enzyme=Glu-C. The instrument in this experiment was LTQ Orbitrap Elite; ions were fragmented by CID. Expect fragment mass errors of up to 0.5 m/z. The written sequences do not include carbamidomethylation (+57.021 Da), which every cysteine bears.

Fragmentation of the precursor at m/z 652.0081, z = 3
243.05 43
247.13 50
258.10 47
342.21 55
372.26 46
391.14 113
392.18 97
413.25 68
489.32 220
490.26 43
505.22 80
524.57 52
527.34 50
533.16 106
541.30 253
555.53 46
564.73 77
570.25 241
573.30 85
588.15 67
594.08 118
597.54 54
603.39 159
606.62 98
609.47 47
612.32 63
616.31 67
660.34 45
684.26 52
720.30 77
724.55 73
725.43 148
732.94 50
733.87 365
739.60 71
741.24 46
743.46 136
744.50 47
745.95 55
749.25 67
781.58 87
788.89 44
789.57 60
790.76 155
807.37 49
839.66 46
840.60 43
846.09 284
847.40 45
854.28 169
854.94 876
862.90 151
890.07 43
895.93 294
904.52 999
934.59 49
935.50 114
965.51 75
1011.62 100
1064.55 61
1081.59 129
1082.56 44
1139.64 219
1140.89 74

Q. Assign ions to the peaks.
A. 247.13: y2; 489.32: y4; 490.26: y4 13C; 573.30: b6; 603.39: b12++; 606.62: y10++; 612.32: b7-H2O; 725.43: b8-H2O; 733.87: b14++; 743.46: b8; 744.50: b8 13C; 781.58: b15-H2O++ or y14-H2O++; 790.76: y14++ or b15++; 854.94: b16++; 862.90: y16++; 934.59: y8

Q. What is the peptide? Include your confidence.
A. MVGSVVGIYNGKLFNQVE
Confidence: 0.99
Other possibilities: nothing close

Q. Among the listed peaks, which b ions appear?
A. b6, b8, b12, b14 and b16.

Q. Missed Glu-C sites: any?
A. Zero.

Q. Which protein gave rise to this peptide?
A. Small ribosomal subunit protein uS19A (rps1501, O94715), residues 97 to 114; it is shared, with other genes numbering 1.